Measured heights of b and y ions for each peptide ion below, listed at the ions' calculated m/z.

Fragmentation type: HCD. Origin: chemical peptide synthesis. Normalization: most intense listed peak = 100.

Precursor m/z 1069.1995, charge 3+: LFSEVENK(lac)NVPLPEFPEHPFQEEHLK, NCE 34
mass=147.11, height=60.1 y1 | mass=261.16, height=41.1 b2 | mass=348.19, height=33.2 b3 | mass=477.23, height=34.1 b4 | mass=882.42, height=70.8 y14++ |
mass=1027.52, height=100.0 y8 | mass=1390.68, height=59.2 y11

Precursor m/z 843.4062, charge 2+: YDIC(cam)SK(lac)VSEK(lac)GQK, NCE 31
mass=147.11, height=50.9 y1 | mass=275.17, height=15.8 y2 | mass=279.10, height=100.0 b2 | mass=332.19, height=23.0 y3 | mass=392.18, height=12.2 b3 |
mass=524.29, height=14.5 y8++ | mass=532.31, height=67.3 y4 | mass=552.21, height=2.6 b4 | mass=661.35, height=22.5 y5 | mass=748.38, height=81.4 y6 |
mass=847.45, height=41.4 y7 | mass=938.43, height=7.0 b7 | mass=1047.57, height=40.8 y8 | mass=1134.60, height=78.6 y9

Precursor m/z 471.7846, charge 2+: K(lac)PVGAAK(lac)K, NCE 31
mass=147.11, height=100.0 y1 | mass=227.64, height=2.8 b4++ | mass=298.18, height=21.9 b2 | mass=347.23, height=30.1 y2 | mass=371.73, height=39.2 y7++ |
mass=397.24, height=43.1 b3 | mass=418.27, height=9.6 y3 | mass=454.27, height=63.5 b4 | mass=489.30, height=3.1 y4 | mass=546.32, height=35.0 y5 |
mass=596.34, height=12.6 b6 | mass=742.45, height=89.6 y7 | mass=796.46, height=19.5 b7

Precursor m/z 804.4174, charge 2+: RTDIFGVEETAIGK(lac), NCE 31
mass=276.16, height=44.0 y2 | mass=373.18, height=96.6 b3 | mass=395.22, height=14.7 b7++ | mass=459.74, height=2.9 b8++ | mass=459.74, height=2.9 y8++ |
mass=486.27, height=79.3 b4 | mass=488.25, height=6.2 y9++ | mass=524.26, height=14.6 b9++ | mass=574.78, height=18.5 b10++ | mass=610.30, height=5.3 b11++ |
mass=618.33, height=21.4 y11++ | mass=633.34, height=44.9 b5 | mass=690.36, height=75.2 b6 | mass=690.37, height=75.2 y6 | mass=726.37, height=4.7 y13++ |
mass=789.43, height=100.0 b7 | mass=918.47, height=60.4 b8 | mass=918.48, height=60.4 y8 | mass=975.50, height=4.1 y9 | mass=1047.51, height=42.4 b9 |
mass=1122.57, height=3.9 y10 | mass=1148.56, height=5.7 b10 | mass=1219.60, height=23.4 b11 | mass=1389.70, height=5.3 b13

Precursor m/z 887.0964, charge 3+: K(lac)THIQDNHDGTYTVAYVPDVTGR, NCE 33
mass=175.12, height=5.3 y1 | mass=232.14, height=1.7 y2 | mass=302.17, height=5.0 b2 | mass=322.67, height=6.8 y6++ | mass=333.19, height=3.1 y3 |
mass=432.26, height=36.3 y4 | mass=439.23, height=20.2 b3 | mass=523.75, height=5.4 b8++ | mass=547.28, height=4.5 y5 | mass=552.31, height=12.7 b4 |
mass=581.27, height=24.6 b9++ | mass=609.78, height=15.8 b10++ | mass=644.34, height=100.0 y6 | mass=660.30, height=20.3 b11++ | mass=680.37, height=8.6 b5 |
mass=741.83, height=16.9 b12++ | mass=743.40, height=30.2 y7 | mass=792.36, height=19.1 b13++ | mass=795.40, height=12.5 b6 | mass=841.89, height=8.6 b14++ |
mass=877.41, height=28.0 b15++ | mass=906.47, height=63.6 y8 | mass=909.44, height=9.4 b7 | mass=958.94, height=4.1 b16++ | mass=977.51, height=87.1 y9 |
mass=1046.50, height=7.8 b8 | mass=1076.57, height=36.5 y10 | mass=1161.53, height=3.5 b9 | mass=1177.62, height=37.9 y11 | mass=1319.60, height=2.7 b11 |
mass=1340.68, height=15.7 y12 | mass=1441.73, height=5.0 y13 | mass=1482.66, height=1.8 b12 | mass=1498.75, height=9.2 y14 | mass=1613.78, height=5.0 y15

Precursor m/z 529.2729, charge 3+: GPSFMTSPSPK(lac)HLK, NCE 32
mass=147.11, height=100.0 y1 | mass=155.08, height=53.7 b2 | mass=242.11, height=10.8 b3 | mass=260.20, height=13.3 y2 | mass=389.18, height=68.1 b4 |
mass=397.26, height=14.7 y3 | mass=439.76, height=32.8 y7++ | mass=533.80, height=2.3 y9++ | mass=597.37, height=2.7 y4 | mass=694.42, height=39.4 y5 |
mass=781.46, height=1.2 y6 | mass=878.51, height=9.5 y7 | mass=965.54, height=17.7 y8 | mass=1066.59, height=15.0 y9 | mass=1197.63, height=16.5 y10

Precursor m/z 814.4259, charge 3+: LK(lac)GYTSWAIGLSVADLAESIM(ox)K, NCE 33
mass=147.11, height=31.6 y1 | mass=294.15, height=68.9 y2 | mass=312.16, height=14.2 y5++ | mass=314.21, height=39.2 b2 | mass=371.23, height=32.0 b3 |
mass=407.23, height=27.1 y3 | mass=454.73, height=22.3 b7++ | mass=490.25, height=65.0 b8++ | mass=494.26, height=50.6 y4 | mass=534.29, height=10.7 b4 |
mass=575.30, height=25.7 b10++ | mass=623.31, height=29.7 y5 | mass=675.35, height=7.9 y13++ | mass=675.36, height=7.9 b12++ | mass=694.34, height=38.7 y6 |
mass=722.37, height=16.1 b6 | mass=807.43, height=28.4 y7 | mass=874.47, height=11.9 b16++ | mass=908.45, height=22.3 b7 | mass=922.46, height=58.3 y8 |
mass=979.49, height=74.0 b8 | mass=993.49, height=100.0 y9 | mass=1074.56, height=12.8 b20++ | mass=1092.56, height=54.7 y10 | mass=1092.57, height=54.7 b9 |
mass=1149.59, height=26.9 b10 | mass=1179.59, height=55.3 y11 | mass=1349.70, height=30.0 y13 | mass=1349.71, height=30.0 b12

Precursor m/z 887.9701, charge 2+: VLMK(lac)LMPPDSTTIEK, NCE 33
mass=147.11, height=10.8 y1 | mass=213.16, height=22.4 b2 | mass=276.16, height=4.9 y2 | mass=344.20, height=14.1 b3 | mass=544.32, height=17.3 b4 |
mass=657.40, height=6.4 b5 | mass=678.37, height=9.4 y6 | mass=890.45, height=10.7 y8 | mass=987.50, height=100.0 y9 | mass=1118.54, height=30.5 y10 |
mass=1231.62, height=10.6 y11

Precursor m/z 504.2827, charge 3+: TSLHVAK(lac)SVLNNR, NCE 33
mass=175.12, height=27.4 y1 | mass=189.09, height=5.4 b2 | mass=289.16, height=6.8 y2 | mass=403.20, height=39.9 y3 | mass=405.23, height=3.7 b7++ |
mass=439.23, height=15.6 b4 | mass=448.75, height=16.0 b8++ | mass=516.29, height=100.0 y4 | mass=538.30, height=21.0 b5 | mass=609.34, height=20.2 b6 |
mass=615.36, height=19.0 y5 | mass=702.39, height=41.1 y6 | mass=705.40, height=4.0 y12++ | mass=809.45, height=16.9 b7 | mass=896.48, height=30.2 b8 |
mass=973.54, height=8.7 y8 | mass=1072.61, height=5.0 y9

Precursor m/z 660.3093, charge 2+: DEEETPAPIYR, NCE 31
mass=175.12, height=62.5 y1 | mass=245.08, height=55.6 b2 | mass=338.18, height=8.1 y2 | mass=358.71, height=5.5 y6++ | mass=374.12, height=20.1 b3 |
mass=409.23, height=8.6 y7++ | mass=503.16, height=7.2 b4 | mass=548.32, height=24.1 y4 | mass=602.80, height=3.7 y10++ | mass=604.21, height=2.6 b5 |
mass=716.41, height=100.0 y6 | mass=817.46, height=39.8 y7 | mass=946.50, height=13.4 y8 | mass=1075.54, height=5.1 y9

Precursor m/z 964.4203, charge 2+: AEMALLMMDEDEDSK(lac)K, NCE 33
mass=147.11, height=52.7 y1 | mass=201.09, height=86.9 b2 | mass=332.13, height=100.0 b3 | mass=347.23, height=43.8 y2 | mass=403.16, height=71.3 b4 |
mass=434.26, height=37.1 y3 | mass=516.25, height=57.8 b5 | mass=549.29, height=44.6 y4 | mass=629.33, height=21.8 b6 | mass=678.33, height=44.3 y5 |
mass=760.37, height=17.6 b7 | mass=793.36, height=24.0 y6 | mass=922.40, height=35.7 y7 | mass=1037.43, height=68.2 y8 | mass=1168.47, height=82.3 y9 |
mass=1299.51, height=67.2 y10 | mass=1412.59, height=67.2 y11 | mass=1525.68, height=32.4 y12